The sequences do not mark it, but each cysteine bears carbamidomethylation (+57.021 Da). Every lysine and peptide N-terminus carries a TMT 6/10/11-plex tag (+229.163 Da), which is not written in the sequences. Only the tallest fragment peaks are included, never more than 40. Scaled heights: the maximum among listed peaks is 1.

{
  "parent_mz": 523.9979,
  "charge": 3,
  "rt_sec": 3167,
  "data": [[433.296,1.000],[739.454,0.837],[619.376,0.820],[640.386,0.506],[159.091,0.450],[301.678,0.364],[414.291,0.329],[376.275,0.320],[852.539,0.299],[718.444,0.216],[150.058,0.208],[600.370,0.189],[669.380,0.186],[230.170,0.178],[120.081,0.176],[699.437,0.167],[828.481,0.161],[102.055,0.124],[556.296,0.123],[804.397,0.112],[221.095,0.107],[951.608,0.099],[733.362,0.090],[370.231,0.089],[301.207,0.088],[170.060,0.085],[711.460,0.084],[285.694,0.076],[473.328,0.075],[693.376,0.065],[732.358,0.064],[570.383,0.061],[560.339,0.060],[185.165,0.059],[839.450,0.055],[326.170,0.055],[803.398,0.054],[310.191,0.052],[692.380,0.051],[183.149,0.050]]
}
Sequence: ALPEVIVWGK
Probability: 0.99
Not ruled out: -
Elemental formula: C70[13C]8H126N14[15N]2O17
Mass error: +1.4 ppm
Share of listed intensity explained: 71%
Cleavages seen: 8 of 9
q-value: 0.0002
Observed mass: 1568.972 Da
Assignments: y1 376.275; y2 433.296; y3 619.376; y3^2 310.191; y4 718.444; b1 301.207; b2 414.291; b4 640.386; b5 739.454; b6 852.539; b7 951.608; y3-NH3^2 301.678; a5 711.460; internal PEV 326.170; immonium E 102.055; immonium W 159.091; whole tag 230.170

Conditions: The biological material was derived from Oceanidesulfovibrio marinus. Recorded for this sample: run type: fraction series; strain: CS1; material: cells. The sample was digested using trypsin. MS instrument: Q Exactive Plus | fragmentation: HCD.